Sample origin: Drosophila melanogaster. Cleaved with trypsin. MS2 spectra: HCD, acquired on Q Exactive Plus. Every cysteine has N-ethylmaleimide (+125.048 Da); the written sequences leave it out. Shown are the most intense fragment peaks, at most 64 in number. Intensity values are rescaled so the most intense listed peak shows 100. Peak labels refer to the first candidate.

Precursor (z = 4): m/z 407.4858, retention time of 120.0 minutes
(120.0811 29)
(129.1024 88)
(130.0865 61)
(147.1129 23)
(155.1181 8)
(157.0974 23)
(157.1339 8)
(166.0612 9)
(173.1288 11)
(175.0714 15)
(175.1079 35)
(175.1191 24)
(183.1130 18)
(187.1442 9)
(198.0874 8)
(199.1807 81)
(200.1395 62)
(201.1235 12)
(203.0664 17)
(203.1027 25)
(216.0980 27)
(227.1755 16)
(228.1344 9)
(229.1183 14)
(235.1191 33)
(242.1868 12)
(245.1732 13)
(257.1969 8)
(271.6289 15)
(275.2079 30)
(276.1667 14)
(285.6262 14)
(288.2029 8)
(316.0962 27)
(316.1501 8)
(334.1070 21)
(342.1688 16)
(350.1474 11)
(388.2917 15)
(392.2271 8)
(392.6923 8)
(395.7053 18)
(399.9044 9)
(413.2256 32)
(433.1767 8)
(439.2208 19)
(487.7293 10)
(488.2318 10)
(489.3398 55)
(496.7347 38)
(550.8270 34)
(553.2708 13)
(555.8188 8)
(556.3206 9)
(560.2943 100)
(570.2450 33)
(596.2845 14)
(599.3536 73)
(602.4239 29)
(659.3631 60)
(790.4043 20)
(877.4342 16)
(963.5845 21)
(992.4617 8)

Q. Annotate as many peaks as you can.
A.
129.1024	y1-18
599.3536	y10^2+
130.0865	y1-17
489.3398	y4
175.1079	a2
550.8270	y9^2+
275.2079	y2
602.4239	y5
120.0811	Imm-F
203.1027	b2
147.1129	y1
963.5845	y8
388.2917	y3
596.2845	PHDFV internal
245.1732	y4^2+
350.1474	PHD internal
399.9044	y10^3+
257.1969	y2-18

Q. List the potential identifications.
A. TTNIPHDFVITIKK
Chance of being right: 99%
Looks chimeric with: LLDSMVFHTR (3+), giving y1 175.1191, b2 227.1755, y2 276.1667, y3 413.2256, y4 560.2943, y5 659.3631, y6 790.4043, y7 877.4342, y8 992.4617